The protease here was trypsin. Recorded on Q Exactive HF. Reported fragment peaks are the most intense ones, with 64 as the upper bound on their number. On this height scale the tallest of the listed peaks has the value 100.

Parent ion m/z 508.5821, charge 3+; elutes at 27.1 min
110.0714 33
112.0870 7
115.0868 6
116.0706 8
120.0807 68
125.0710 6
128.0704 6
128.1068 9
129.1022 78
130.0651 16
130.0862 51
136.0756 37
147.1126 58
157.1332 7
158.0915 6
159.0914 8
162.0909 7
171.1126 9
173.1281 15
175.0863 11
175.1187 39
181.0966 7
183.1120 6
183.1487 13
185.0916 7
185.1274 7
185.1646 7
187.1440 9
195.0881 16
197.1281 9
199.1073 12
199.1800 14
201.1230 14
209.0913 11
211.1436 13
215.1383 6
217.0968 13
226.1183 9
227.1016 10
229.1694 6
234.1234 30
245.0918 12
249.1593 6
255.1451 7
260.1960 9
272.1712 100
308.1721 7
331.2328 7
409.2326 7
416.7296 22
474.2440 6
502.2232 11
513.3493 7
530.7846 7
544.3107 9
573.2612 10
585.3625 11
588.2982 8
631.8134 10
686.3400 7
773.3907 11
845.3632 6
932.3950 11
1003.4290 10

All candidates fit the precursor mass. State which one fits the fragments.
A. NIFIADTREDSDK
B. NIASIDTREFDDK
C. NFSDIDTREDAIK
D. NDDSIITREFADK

The answer is C. Matched ions (b and y): 5 for A, 2 for B, 8 for C and 2 for D.

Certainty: very high
Fragment assignments: R-17 immonium = 112.0870; F immonium = 120.0807; y1-18 = 129.1022; y1-17 = 130.0862; y1 = 147.1126; a2 = 234.1234; b2-17 = 245.0918; y2 = 260.1960; y3 = 331.2328; y7^2 = 416.7296; y8^2 = 474.2440; internal-DTRE = 502.2232; y9^2 = 530.7846; y10^2 = 588.2982; y11^2 = 631.8134